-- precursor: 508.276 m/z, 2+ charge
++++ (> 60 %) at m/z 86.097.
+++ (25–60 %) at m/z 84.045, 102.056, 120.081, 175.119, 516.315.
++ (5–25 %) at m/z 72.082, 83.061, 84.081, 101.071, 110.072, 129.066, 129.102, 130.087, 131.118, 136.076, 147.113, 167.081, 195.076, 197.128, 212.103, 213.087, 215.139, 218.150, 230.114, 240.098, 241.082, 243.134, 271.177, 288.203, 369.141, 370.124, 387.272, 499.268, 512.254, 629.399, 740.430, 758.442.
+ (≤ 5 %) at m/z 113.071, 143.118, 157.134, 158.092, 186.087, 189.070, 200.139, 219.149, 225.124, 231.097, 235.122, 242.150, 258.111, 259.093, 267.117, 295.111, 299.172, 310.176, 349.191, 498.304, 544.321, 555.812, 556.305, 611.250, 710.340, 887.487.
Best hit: QEELEVLR
ID confidence: fairly confident
Close rivals: QEEIEVLR (doubtful)
Modified residues: none
Chemical formula: C43H74N12O16
Share of listed intensity explained: 64%
Bonds covered: 7 of 7
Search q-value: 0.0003
Neutral mass: 1014.537 Da
Stretches of unproven order: none
Marked peaks for the first candidate: V immonium at 72.082, E-H2O immonium at 84.045, L/I immonium at 86.097, a1 at 101.071, E immonium at 102.056, y1-NH3 at 158.092, y1 at 175.119, int(EL-CO) at 215.139, int(EL-H2O) at 225.124, a2 at 230.114, int(EE-CO) at 231.097, b2-H2O at 240.098, b2-NH3 at 241.082, int(EL) at 243.134, b2 at 258.111, int(EE) at 259.093, y2-NH3 at 271.177, y2 at 288.203, b3-H2O at 369.141, b3-NH3 at 370.124, y3 at 387.272, y4-H2O at 498.304, precursor-H2O++ at 499.268, y4 at 516.315, y5 at 629.399, b6-H2O at 710.340, y6-H2O at 740.430, y6 at 758.442, y7 at 887.487

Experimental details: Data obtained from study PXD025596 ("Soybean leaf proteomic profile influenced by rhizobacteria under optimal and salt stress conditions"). Species: Glycine max. Experimental condition: material: leaf; setting: growth chamber, vermiculite; time: 28 days after planting. Protease: trypsin. For these measurements the instrument was Q Exactive HF.